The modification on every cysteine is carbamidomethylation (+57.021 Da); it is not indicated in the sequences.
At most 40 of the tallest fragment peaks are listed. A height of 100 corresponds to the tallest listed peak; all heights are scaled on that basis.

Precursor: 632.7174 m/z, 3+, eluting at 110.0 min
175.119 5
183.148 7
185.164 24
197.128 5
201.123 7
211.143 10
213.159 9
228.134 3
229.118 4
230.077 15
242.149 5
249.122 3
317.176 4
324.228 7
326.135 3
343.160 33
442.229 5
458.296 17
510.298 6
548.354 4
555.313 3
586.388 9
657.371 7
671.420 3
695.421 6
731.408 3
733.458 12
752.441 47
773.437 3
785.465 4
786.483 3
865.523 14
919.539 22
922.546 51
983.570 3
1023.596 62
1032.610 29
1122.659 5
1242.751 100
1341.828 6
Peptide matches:
1. VLNDIVPIIWFKPTLK 0.99
Calculated mass: 1895.1284 Da
Precursor error: +1.0 ppm
Intensity explained: 60%
Cleavages seen: 10 of 15
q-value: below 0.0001
Protein match: AAA+ ATPase domain-containing protein (g.20111, A0A1B6F6A7)
Position in protein: 2451-2466
Measured neutral mass: 1895.130 Da
Residues the ladder does not order: V1-L2, P7-I8, P13-K16
Ions assigned: 1242.751 (y_10), 343.160 (internal LND), 1032.610 (y_8), 185.164 (a_2), 919.539 (y_7), 458.296 (y_4), 230.077 (internal ND), 733.458 (y_6), 211.143 (internal PI), 586.388 (y_5), 213.159 (b_2), 657.371 (internal PIIWF), 183.148 (internal PI-CO), 324.228 (internal PII), 201.123 (internal DI-CO), 1341.828 (y_11), 197.128 (internal VP), 442.229 (b_4), 785.465 (y_13 2+), 229.118 (internal DI), 228.134 (internal LN), 671.420 (y_11 2+), 555.313 (b_5)
Another precursor seems to contribute: AAVTGLGFLLFR, charge 2, m/z 632.88; its peaks: 175.119 (y_1), 242.149 (b_3), 548.354 (y_4), 695.421 (y_5), 752.441 (y_6), 865.523 (y_7), 922.546 (y_8), 1023.596 (y_9), 1122.659 (y_10)

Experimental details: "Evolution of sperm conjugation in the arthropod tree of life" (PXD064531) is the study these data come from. The sample: organism: Cuerna striata; material: spermatostyles (pooled from several males); extract: SDS-PAGE gel slice, in-gel tryptic digest; fraction: gel slice 2. The protein sample was treated with trypsin for digestion. The mass spectrometer used for acquisition was Orbitrap Fusion Lumos.